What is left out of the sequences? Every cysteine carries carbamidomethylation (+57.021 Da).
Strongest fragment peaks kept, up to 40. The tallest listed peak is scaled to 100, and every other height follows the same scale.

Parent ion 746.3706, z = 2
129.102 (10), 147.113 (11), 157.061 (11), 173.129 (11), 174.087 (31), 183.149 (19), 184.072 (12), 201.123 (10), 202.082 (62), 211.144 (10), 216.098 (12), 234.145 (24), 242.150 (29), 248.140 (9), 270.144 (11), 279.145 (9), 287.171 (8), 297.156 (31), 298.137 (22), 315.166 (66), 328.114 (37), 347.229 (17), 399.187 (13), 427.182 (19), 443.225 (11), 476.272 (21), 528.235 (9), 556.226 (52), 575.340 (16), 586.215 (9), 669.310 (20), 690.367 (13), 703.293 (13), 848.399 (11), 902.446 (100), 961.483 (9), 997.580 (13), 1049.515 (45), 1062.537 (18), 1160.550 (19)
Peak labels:
mz,ion
129.102,y1-H2O
147.113,y1
173.129,SL-CO internal
174.087,a2
184.072,b2-H2O
201.123,SL internal
202.082,b2
234.145,y2
242.150,LQ internal
287.171,a3
297.156,b3-H2O
298.137,b3-NH3
315.166,b3
328.114,PDD internal
347.229,y3
427.182,PDDV internal
443.225,b4
476.272,y4
556.226,PDDVE internal
575.340,y5
669.310,PDDVEI internal
690.367,y6
902.446,y8
1049.515,y9
1160.550,y10-NH3
Possible peptides:
- NSLQFPDDVEISK 0.99
Mods: none
Intensity explained: 80%
Cleavages seen: 10 of 12
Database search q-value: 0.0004
Neutral mass: 1490.727 Da
Residues the ladder does not order: N1-S2, P6-D7

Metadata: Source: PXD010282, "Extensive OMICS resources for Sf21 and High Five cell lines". Organisms in this study: Spodoptera frugiperda and Trichoplusia ni. Recorded for this sample: strain: Sf21; material: cells; extract: tryptic peptides, high pH reversed-phase prefractionated; method: MaxQuant Andromeda peak list, HCD FTMS. Protein cleavage by trypsin. Charge deconvolution was applied to those fragments whose charge was readable.